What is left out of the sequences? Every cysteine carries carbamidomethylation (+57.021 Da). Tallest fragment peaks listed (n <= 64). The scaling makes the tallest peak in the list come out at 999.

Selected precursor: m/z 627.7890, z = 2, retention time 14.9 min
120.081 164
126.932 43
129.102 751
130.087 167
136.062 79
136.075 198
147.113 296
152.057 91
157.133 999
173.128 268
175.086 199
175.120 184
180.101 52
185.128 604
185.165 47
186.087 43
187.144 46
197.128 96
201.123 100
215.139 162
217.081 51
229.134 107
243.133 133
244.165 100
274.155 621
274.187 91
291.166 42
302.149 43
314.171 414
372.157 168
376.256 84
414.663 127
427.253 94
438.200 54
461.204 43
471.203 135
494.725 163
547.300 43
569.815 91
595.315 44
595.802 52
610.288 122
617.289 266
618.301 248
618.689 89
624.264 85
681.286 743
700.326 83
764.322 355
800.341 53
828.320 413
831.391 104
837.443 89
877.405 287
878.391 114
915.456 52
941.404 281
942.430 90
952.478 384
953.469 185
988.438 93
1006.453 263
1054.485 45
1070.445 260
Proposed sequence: AIELM(+15.99)GGEM(+15.99)GSK - 99%
PTMs: oxidation on M5 and oxidation on M9 | Elemental formula: C50H87N13O20S2 | Cleavages seen: 8 of 11
Fragment annotation: 129.10 is y1-18, 130.09 is y1-17, 147.11 is y1, 157.13 is a2, 185.13 is b2, 291.17 is y3, 314.17 is b3, 414.66 is y8^2, 427.25 is b4, 438.20 is y4, 471.20 is y9^2, 617.29 is y7-64, 624.26 is y6, 681.29 is y7, 764.32 is y8-64, 828.32 is y8, 877.41 is y9-64, 941.40 is y9, 1006.45 is y10-64, 1070.45 is y10

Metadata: The digest was prepared with trypsin. Fragmentation | HCD.